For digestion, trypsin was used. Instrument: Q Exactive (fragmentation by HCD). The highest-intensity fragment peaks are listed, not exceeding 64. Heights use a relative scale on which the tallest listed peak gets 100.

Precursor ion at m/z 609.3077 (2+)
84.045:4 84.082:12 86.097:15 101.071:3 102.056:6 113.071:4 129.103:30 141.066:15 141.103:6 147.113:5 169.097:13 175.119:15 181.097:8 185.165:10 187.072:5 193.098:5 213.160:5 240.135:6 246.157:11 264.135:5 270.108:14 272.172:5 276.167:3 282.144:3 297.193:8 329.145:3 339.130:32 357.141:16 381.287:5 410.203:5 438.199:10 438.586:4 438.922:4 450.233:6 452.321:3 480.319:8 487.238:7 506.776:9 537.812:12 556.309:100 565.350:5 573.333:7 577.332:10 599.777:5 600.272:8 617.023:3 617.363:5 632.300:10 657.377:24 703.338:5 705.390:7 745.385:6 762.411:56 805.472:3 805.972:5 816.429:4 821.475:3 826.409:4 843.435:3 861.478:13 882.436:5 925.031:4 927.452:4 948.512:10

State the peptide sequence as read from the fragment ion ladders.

The precursor at m/z 609.3077, charge 2+, has a neutral mass of 1216.601 Da.

Take water plus a proton (19.018) as the start and read the y series from the C-terminus:
y1 175.119: +156.101 = R
y2 276.167: +101.048 = T
y(n) 577.332: +301.165 = an open gap
y(n) 705.390: +128.058 = Q
y(n) 762.411: +57.021 = G
y(n) 861.478: +99.067 = V
y(n) 948.512: +87.034 = S
Remaining mass between the last y ion and MH+: 269.10 = an open gap

Start at 1.007 (a proton) and follow the b series from the N-terminus:
b1 84.045: +83.038 = G with the terminal +26.02
b2 141.066: +57.021 = G
b3 270.108: +129.042 = E
b4 357.141: +87.033 = S

Result: (+26.02)-GGESVGQ[gap 301.165]TR, incomplete where a mass is shown.

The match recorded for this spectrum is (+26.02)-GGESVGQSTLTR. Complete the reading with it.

301.165: STL, 301.164 by calculation
Peptide mass: 1216.605 Da (calculated).

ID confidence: strong
Explained peaks: 84.05 [b1] | 86.10 [immonium L/I] | 101.07 [immonium Q] | 102.06 [immonium E] | 113.07 [a2] | 141.07 [b2] | 175.12 [y1] | 270.11 [b3] | 276.17 [y2] | 329.15 [a4] | 339.13 [b4-H2O] | 357.14 [b4] | 438.20 [b5-H2O] | 577.33 [y5] | 705.39 [y6] | 745.39 [y7-NH3] | 762.41 [y7] | 861.48 [y8] | 948.51 [y9]